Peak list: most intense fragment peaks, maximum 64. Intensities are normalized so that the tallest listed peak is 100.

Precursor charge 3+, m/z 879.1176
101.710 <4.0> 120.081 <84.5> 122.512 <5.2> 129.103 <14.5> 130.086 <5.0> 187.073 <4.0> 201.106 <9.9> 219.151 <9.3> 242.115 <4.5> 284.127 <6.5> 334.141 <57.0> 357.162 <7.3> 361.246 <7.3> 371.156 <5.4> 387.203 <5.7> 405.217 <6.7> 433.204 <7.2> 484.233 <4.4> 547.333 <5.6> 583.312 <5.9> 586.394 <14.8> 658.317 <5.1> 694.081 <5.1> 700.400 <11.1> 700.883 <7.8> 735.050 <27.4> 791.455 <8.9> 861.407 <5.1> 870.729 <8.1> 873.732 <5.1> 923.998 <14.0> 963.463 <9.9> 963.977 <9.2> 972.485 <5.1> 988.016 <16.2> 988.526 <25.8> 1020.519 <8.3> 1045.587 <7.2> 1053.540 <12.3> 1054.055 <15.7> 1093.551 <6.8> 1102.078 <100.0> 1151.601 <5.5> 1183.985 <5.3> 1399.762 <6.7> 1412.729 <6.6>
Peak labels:
361.246 → y3 +TIK
547.333 → y4 +W
791.455 → y6 +IM
923.998 → y16++
988.016 → y18++ +GA
1053.540 → y19++ +M
1102.078 → y20++ +P
1151.601 → y21++ +V
187.073 → b2 +AD
334.141 → b3 +F
433.204 → b4 +V
129.103 → y1-H2O
130.086 → y1-NH3
1093.551 → y20-NH3++
405.217 → a4
357.162 → internal PMGA
120.081 → F immonium
988.526 → y18++ iso1
Putative peptide: ADFVPMGASTIPLRGSEDIMWTIK (0.90)
Modifications: none
Bonds covered: 9 of 23
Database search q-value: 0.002
Measured neutral mass: 2634.331 Da
Termini: one end was not made by the enzyme
Residues whose order the peaks leave open: A1-D2, G7-A8, S9-D18, I19-M20, T22-K24

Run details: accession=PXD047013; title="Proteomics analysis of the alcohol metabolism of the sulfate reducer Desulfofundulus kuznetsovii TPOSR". Organism of origin: Desulfofundulus sp. TPOSR. The sample: strain: TPOSR (DSM 110707); genome: GCF_011393055.1; material: cells; treatment: lactate (20 mM) as electron donor; time: mid-exponential phase. For digestion, trypsin was used. Data were collected with HCD fragmentation on Orbitrap Exploris 480.